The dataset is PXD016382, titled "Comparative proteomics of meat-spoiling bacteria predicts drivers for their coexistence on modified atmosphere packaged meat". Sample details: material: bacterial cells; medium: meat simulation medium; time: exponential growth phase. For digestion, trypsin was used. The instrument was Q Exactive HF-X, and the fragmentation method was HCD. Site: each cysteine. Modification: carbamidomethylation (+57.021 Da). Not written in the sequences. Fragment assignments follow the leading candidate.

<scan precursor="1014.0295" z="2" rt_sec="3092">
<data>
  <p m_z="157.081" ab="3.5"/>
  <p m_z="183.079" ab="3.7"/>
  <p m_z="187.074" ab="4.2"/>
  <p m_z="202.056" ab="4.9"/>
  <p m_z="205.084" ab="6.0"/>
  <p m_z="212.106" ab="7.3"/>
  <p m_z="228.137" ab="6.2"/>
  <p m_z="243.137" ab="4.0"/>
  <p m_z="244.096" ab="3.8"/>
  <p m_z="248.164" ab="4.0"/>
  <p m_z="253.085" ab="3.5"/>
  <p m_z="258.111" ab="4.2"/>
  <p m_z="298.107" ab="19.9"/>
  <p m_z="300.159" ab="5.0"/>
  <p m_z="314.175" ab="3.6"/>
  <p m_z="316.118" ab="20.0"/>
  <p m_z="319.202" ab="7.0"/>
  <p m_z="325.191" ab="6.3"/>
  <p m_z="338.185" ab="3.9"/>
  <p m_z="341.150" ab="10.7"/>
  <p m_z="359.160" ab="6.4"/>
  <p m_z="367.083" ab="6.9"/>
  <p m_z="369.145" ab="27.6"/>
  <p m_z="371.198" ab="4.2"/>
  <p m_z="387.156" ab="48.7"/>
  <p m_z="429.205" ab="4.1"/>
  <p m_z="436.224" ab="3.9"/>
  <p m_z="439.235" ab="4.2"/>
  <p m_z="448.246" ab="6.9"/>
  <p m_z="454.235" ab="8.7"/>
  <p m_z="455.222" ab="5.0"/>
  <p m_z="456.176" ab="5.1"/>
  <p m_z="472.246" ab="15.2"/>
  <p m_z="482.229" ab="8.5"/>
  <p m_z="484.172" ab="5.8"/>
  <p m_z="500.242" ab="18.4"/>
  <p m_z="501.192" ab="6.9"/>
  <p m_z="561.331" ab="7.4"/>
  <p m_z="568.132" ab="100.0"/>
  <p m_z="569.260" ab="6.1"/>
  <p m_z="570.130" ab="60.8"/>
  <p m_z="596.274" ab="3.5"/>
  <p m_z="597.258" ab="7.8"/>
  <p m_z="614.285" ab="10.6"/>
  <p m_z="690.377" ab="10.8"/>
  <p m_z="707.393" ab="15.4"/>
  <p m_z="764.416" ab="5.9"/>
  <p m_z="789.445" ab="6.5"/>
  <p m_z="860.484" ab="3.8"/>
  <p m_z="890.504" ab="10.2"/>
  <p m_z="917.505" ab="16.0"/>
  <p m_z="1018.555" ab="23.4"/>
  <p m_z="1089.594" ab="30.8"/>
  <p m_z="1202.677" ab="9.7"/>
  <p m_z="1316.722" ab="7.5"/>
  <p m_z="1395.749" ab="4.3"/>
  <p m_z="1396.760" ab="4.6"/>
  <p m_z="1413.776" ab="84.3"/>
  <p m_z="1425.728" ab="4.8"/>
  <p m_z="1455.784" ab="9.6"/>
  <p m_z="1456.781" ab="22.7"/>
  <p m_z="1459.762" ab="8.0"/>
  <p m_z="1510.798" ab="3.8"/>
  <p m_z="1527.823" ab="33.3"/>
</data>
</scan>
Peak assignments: y14+ 1413.78 | b4+ 387.16 | y15+ 1527.82 | y11+ 1089.59 | b4-H2O+ 369.15 | y10+ 1018.56 | b3+ 316.12 | b3-H2O+ 298.11 | b5+ 500.24 | y9+ 917.51 | y14++ 707.39 | a5+ 472.25 | y6+ 690.38 | b6+ 614.29 | y12+ 1202.68 | b5-H2O+ 482.23 | b6-NH3+ 597.26 | y13+ 1316.72 | y5+ 561.33 | NP internal 212.11 | y3+ 319.20 | y4+ 448.25 | y7+ 789.45 | a4+ 359.16 | INP internal 325.19 | IN internal 228.14 | y15++ 764.42 | DAI internal 300.16 | y14-NH3+ 1396.76 | ADA internal 258.11 | ADAI internal 371.20 | INPN internal 439.24 | AD internal 187.07 | y2+ 248.16 | EL internal 243.14 | y15-NH3+ 1510.80 | y8+ 860.48 | b2-H2O+ 183.08 | LEA internal 314.18 | b6-H2O+ 596.27
Putative IDs:
* EADAINPNLATGAVELEATK (prob. 0.99)
Mods: none
Formula: C86H143N23O33
Calculated monoisotopic mass: 2026.0219 Da
Precursor error: +11.1 ppm
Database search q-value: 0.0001
Protein match: Aspartate--tRNA(Asp/Asn) ligase (aspS, A0AAW9K0X2)
Organism: Carnobacterium maltaromaticum
Measured neutral mass: 2026.044 Da
Order taken from the database: E1-D3, T19-K20